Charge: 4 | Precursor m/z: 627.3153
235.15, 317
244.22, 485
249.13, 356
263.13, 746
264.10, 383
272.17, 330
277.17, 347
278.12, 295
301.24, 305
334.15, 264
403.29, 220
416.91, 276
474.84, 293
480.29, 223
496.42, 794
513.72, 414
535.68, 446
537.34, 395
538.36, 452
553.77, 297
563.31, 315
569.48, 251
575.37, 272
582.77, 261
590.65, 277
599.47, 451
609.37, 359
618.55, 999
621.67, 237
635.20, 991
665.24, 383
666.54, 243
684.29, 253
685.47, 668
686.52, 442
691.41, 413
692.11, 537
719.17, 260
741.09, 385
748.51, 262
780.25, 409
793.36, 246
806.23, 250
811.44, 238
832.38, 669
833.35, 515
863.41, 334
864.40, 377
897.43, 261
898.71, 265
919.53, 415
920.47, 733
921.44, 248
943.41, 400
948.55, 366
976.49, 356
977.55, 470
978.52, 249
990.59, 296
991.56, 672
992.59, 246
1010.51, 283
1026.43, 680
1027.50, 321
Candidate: ALHAC(cam)ASGEEVLAQYLQQQHPR (good)
Elemental formula: C107H168N34O34S | Monoisotopic mass: 2505.2183 Da | Matched intensity: 24% | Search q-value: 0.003 | From protein: Protein misato homolog 1 (Msto1, Q2YDW2) | Protein's organism: Mus musculus | Order not fixed by the main ion series: A1-C5, A6-S7, G8-E9, L12-Q14, Y15-L16, Q19-H20, P21-R22
Assigned peaks: 272.17 = y2, 277.17 = b5++, 513.72 = b10++, 537.34 = y4, 563.31 = b11++, 599.47 = y15+++ or y9++, 665.24 = y5, 691.41 = y11++, 719.17 = b14++, 741.09 = y12++, 793.36 = y6, 897.43 = b9, 898.71 = y15++, 977.55 = y17++, 1026.43 = b10, 1027.50 = b10 isotope

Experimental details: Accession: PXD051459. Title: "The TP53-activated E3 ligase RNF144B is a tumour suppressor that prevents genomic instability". This sample is of Mus musculus origin. Sample details: material: oncogene-expressing (E1A, HRas G12V) mouse embryonic fibroblasts; genotype: control shRNA (Renilla); medium: DMEM with 10% FBS. Digestion enzyme: trypsin. How were the spectra acquired? On Orbitrap Eclipse, using HCD. Low-resolution MS/MS; allow 0.5 m/z on fragment masses.